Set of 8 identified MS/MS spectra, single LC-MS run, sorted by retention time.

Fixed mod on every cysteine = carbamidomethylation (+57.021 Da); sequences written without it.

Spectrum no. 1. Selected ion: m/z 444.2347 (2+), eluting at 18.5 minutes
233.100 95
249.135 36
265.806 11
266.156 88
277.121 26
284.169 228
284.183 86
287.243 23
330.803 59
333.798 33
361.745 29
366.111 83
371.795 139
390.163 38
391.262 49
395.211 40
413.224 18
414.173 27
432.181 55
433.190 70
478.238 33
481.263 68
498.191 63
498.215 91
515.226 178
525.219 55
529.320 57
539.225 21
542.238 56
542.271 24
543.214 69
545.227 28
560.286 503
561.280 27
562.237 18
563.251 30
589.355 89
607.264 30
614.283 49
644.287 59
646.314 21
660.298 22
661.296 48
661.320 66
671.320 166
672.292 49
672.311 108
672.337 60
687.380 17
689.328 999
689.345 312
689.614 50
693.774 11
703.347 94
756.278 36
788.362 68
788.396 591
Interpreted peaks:
284.17 y2 +HK
560.29 y4 +FE
689.33 y5 +E
788.40 y6 +V
395.21 y3-H2O
542.27 y4-H2O
671.32 y5-H2O
672.29 y5-NH3
277.12 internal-EF
Ranking: {"VVEFEHK": "99%"}
Theoretical neutral mass: 886.4549 Da | Error: -0.0 ppm | Source protein: ATP synthase subunit alpha, mitochondrial (atp1, P24487)

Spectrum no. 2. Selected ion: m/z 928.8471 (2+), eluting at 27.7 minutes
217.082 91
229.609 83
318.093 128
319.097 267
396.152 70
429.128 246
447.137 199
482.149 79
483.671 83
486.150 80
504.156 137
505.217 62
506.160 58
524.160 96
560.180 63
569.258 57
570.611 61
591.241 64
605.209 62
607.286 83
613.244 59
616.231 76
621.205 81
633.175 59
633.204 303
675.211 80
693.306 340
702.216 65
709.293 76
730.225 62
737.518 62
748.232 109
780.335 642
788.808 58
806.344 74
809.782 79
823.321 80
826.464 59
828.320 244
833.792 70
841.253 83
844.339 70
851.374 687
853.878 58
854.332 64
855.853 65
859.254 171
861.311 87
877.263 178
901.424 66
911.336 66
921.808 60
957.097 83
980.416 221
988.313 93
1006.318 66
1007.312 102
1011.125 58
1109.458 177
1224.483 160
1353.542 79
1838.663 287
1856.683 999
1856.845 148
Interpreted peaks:
693.31 y6
780.34 y7 +S
851.37 y8 +A
980.42 y9 +E
1109.46 y10 +E
1224.48 y11 +D
1353.54 y12 +E
318.09 b3 +SDD
447.14 b4 +E
504.16 b5 +G
633.20 b6 +E
748.23 b7 +D
877.26 b8 +E
1006.32 b9 +E
429.13 b4-H2O
486.15 b5-H2O
730.23 b7-H2O
859.25 b8-H2O
988.31 b9-H2O
605.21 a6
1856.68 precursor
Ranking: {"SDDEGEDEEASSTNEDK": "99%"}
Theoretical neutral mass: 1855.6715 Da | Error: +4.4 ppm | Source protein: Sphingosine N-acyltransferase lag1 (lag1, P78970)

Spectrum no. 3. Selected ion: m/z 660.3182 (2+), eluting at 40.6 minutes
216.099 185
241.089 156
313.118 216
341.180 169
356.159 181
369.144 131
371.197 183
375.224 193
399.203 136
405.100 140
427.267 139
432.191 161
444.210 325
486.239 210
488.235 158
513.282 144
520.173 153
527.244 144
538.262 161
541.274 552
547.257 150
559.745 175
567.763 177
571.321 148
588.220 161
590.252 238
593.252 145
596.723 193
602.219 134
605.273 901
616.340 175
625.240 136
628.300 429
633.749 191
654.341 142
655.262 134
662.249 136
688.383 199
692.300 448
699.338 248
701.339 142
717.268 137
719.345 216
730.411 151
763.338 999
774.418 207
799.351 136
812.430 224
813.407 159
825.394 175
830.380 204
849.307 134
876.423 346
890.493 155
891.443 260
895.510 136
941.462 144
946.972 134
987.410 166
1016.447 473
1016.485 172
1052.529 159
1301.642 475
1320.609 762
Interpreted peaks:
605.27 y5
692.30 y6 +S
763.34 y7 +A
876.42 y8 +L
444.21 b4
812.43 b8
541.27 y5-CH4SO
628.30 y6-CH4SO
699.34 y7-CH4SO
Ranking: {"SVQELASPGEM(+15.99)R": "90%"}
Theoretical neutral mass: 1318.6187 Da | Error: +2.4 ppm | Source protein: Vacuolar protein sorting-associated protein 26 (vps26, Q10243)

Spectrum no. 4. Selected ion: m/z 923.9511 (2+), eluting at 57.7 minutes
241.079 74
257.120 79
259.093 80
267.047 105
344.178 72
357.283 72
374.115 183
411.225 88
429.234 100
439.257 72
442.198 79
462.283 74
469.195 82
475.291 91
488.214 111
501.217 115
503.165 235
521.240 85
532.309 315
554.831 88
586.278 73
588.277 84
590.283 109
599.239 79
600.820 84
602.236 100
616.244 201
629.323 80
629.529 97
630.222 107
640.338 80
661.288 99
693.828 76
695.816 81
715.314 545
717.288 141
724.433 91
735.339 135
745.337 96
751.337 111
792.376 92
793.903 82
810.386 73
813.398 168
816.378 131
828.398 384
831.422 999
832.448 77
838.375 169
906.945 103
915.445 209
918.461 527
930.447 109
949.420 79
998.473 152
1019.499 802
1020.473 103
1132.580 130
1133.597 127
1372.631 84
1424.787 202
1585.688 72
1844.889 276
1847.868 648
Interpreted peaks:
475.29 y4
532.31 y5 +G
831.42 y8 +PSD
918.46 y9 +S
1019.50 y10 +T
1132.58 y11 +I
586.28 b5
715.31 b6 +E
828.40 b7 +I
1372.63 b13
629.32 y6-H2O
813.40 y8-H2O
810.39 b7-H2O
998.47 b9-H2O
915.45 precursor-NH3 2+
259.09 internal-EE
501.22 internal-EEEI
503.17 internal-DEEE
Ranking: {"IVDEEEITSPSDGSLQK": "90%"}
Theoretical neutral mass: 1845.8844 Da | Error: +1.8 ppm | Source protein: Protein transport protein sec20 (sec20, O42852)

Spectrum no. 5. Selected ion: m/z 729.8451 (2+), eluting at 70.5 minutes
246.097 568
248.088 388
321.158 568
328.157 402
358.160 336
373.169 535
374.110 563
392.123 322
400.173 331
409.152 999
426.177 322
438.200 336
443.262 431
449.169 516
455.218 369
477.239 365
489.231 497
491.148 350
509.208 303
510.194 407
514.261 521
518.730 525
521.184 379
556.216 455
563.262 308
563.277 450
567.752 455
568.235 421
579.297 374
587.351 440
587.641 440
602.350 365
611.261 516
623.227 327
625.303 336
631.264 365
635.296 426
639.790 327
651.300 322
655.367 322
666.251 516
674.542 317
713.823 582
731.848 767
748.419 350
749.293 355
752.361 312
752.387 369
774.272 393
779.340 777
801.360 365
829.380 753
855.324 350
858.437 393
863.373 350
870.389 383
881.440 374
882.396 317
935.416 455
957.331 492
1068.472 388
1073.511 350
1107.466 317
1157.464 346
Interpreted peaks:
579.30 y6
409.15 b3 +MNY
666.25 b5 +QE
779.34 b6 +I
1068.47 b9 +TST
392.12 b3-NH3
863.37 b7-NH3
Ranking: {"MNYQEITSTTTAV": "90%"}
Theoretical neutral mass: 1457.6708 Da | Error: +3.3 ppm | Source protein: Large ribosomal subunit protein uL16m (mrpl16, Q9Y822)

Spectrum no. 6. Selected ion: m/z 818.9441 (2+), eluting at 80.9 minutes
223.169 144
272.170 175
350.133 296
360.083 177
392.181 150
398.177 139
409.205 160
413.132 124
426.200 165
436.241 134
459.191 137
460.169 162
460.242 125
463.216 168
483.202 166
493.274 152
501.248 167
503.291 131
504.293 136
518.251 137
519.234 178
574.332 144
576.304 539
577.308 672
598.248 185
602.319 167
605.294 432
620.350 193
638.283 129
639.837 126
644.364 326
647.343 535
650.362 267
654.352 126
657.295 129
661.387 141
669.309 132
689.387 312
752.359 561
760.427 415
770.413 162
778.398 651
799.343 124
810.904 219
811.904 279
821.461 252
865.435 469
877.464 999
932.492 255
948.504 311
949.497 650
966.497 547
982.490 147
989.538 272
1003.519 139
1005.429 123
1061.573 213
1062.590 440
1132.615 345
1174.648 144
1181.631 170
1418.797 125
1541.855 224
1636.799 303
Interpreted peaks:
436.24 y4
778.40 y7 +ENV
877.46 y8 +V
948.50 y9 +A
1061.57 y10 +L
1132.62 y11 +A
576.30 b5
689.39 b6 +L
760.43 b7 +A
639.84 y12-NH3 2+
350.13 internal-DYA
392.18 internal-LDY
463.22 internal-LDYA
Ranking: {"LLDYALAVENVTTSK": "90%"}
Theoretical neutral mass: 1635.8720 Da | Error: +1.0 ppm | Source protein: Probable ATP-citrate synthase subunit 1 (SPBC1703.07, Q9P7W3)

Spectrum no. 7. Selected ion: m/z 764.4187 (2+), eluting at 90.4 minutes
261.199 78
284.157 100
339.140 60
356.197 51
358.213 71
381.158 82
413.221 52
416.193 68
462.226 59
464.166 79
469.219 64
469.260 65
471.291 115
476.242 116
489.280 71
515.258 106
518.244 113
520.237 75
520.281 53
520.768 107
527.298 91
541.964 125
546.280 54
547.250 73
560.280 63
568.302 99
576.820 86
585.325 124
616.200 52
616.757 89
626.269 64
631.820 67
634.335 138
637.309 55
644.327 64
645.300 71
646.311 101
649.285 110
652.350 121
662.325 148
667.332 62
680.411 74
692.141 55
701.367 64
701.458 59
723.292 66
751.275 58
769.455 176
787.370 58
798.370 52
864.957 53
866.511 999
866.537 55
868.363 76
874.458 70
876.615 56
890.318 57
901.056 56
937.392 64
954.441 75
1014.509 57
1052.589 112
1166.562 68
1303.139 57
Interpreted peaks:
471.29 y4
585.33 y5 +N
769.46 y7 +AI
866.51 y8 +P
1052.59 y9 +W
476.24 b4
662.33 b5 +W
568.30 y5-NH3
644.33 b5-H2O
645.30 b5-NH3
634.34 a5
469.22 internal-NWPA
Ranking: {"TLFNWPAINPNLK": "90%"}
Theoretical neutral mass: 1526.8245 Da | Error: -1.1 ppm | Source protein: Protein transport protein tip20 (tip20, Q9C0W8)

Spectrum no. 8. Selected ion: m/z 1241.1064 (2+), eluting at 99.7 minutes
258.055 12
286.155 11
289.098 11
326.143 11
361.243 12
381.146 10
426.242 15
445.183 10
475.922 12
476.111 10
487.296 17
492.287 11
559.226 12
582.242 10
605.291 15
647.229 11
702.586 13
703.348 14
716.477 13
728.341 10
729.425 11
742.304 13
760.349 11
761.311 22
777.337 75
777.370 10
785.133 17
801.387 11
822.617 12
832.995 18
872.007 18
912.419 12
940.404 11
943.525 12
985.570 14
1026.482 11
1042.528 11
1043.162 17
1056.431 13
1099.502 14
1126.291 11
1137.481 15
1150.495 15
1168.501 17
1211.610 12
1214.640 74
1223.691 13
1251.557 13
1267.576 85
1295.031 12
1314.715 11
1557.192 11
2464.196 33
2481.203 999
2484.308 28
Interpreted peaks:
487.30 y4
729.43 y6 +IE
943.53 y8 +DV
1214.64 y11 +PSS
559.23 b5
777.34 b7 +FA
940.40 b8 +Y
1168.50 b10 +DI
1267.58 b11 +V
1150.50 b10-H2O
2481.20 precursor
Ranking: {"GLNNCFAYDIVPSSDVIEQALR": "90%"}
Theoretical neutral mass: 2480.2006 Da | Error: -0.9 ppm | Source protein: Cytochrome c oxidase subunit 6, mitochondrial (cox6, Q9UTF6)

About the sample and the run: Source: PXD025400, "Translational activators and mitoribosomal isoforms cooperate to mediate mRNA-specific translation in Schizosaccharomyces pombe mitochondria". This one is from Schizosaccharomyces pombe 927. The study identifies translational activators (Cbp7, Cbp8) and partners controlling Cytb and Cox1 synthesis in fission yeast mitochondria. cMyc-tagged Cbp7, Mrh5 and Ppr4 were immunoprecipitated from mitochondrial extracts, with an untagged wild type as control, and co-purifying proteins were identified by LC-MS/MS. Experimental condition: material: mitochondria; extract: anti-cMyc immunoprecipitate. Peptides were produced with trypsin as the protease. The mass spectrometer was timsTOF Pro.